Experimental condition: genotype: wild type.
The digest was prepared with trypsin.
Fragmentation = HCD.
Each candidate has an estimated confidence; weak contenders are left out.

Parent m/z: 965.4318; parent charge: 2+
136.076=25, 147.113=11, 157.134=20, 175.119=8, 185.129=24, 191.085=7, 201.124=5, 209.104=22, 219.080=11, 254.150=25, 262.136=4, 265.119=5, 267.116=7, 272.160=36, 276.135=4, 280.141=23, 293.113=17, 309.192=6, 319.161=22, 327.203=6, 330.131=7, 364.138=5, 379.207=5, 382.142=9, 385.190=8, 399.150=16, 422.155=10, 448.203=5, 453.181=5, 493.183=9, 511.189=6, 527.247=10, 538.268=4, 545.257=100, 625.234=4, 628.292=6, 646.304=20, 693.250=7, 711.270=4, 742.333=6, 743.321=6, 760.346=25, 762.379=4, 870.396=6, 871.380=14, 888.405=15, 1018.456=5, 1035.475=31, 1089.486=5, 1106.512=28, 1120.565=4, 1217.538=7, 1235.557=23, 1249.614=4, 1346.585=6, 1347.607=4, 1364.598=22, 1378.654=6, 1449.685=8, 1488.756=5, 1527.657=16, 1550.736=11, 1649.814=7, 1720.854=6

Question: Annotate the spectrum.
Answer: y1 at 147.113; y2 at 262.136; y3 at 319.161; y4 at 448.203; y5 at 545.257; y6 at 646.304; y7 at 760.346; y8 at 888.405; y9 at 1035.475; y10 at 1106.512; y11 at 1235.557; y12 at 1364.598; y13 at 1527.657; b2 at 185.129; b3 at 272.160; y5-H2O at 527.247; y6-H2O at 628.292; y7-H2O at 742.333; y7-NH3 at 743.321; y8-H2O at 870.396; y8-NH3 at 871.380; y9-NH3 at 1018.456; y10-NH3 at 1089.486; y11-H2O at 1217.538; y12-H2O at 1346.585; b3-H2O at 254.150; b4-H2O at 385.190; a2 at 157.134; SM-CO internal at 191.085; LS internal at 201.124; SM internal at 219.080; YE-CO internal at 265.119; FQ internal at 276.135; YE internal at 293.113; EEA internal at 330.131; SMY internal at 382.142; PEGD internal at 399.150; YEE internal at 422.155; SMYE internal at 511.189; immonium Y at 136.076

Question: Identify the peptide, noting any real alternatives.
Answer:
1. ALSMYEEAFQNTPEGDK - 0.99

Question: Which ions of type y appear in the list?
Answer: y1, y2, y3, y4, y5, y6, y7, y8, y9, y10, y11, y12 and y13.

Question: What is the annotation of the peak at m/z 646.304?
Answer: Ion: y6. m/z: 646.304. Corresponds to the last 6 residues (TPEGDK), charge 1+.

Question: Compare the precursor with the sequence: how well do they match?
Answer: m/z (calc) = 965.4304; error = +1.5 ppm.

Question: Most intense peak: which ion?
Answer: You are looking at y5 at m/z 545.257, which corresponds to the last 5 residues (PEGDK), charge 1+.